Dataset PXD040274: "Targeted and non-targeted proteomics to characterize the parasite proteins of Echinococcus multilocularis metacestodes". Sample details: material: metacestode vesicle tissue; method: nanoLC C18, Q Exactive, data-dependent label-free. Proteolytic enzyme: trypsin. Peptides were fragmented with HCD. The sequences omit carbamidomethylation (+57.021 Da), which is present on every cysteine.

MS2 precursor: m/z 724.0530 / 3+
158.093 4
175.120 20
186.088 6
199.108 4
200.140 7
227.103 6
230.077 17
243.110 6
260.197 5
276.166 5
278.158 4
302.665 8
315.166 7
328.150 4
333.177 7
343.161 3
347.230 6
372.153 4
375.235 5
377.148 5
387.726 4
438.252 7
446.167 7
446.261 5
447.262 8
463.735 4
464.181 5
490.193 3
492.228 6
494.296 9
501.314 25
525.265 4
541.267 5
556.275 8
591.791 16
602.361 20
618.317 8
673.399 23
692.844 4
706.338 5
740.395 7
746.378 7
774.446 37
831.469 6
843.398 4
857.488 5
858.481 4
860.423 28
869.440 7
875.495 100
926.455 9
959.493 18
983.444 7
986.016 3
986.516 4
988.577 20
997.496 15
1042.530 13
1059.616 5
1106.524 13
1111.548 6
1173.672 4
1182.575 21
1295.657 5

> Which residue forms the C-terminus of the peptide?
Arginine, written R.

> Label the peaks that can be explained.
y1-NH3+ 158.093
y1+ 175.120
int(AN) 186.088
int(TP) 199.108
b2+ 200.140
int(PE) 227.103
int(GAN) 243.110
int(TNV) 315.166
int(PET) 328.150
int(NVE) 343.161
int(EGAN) 372.153
y7++ 387.726
y8++ 438.252
b9++ 463.735
y4+ 501.314
b11++ 556.275
b12++ 591.791
y5+ 602.361
y6+ 673.399
b7+ 740.395
y7+ 774.446
y8-H2O+ 857.488
b8+ 869.440
y8+ 875.495
b9+ 926.455
y19++ 986.016
y19++ isotope 986.516
y9+ 988.577
b10+ 997.496
y10+ 1059.616
b11+ 1111.548
y11+ 1173.672
b12+ 1182.575
b13+ 1295.657

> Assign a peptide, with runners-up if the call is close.
1. KAPETNVEGANAITTATPTKR: 0.99

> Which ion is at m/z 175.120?
You are looking at y1+ at m/z 175.120, which corresponds to the last residue (R), charge 1+.

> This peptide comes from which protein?
Microtubule associated protein 1S (EmuJ_000346700, A0A068XZZ3), residues 467 to 487.

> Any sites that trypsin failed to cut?
Cleavage was missed after K1 and K20, for a total of 2.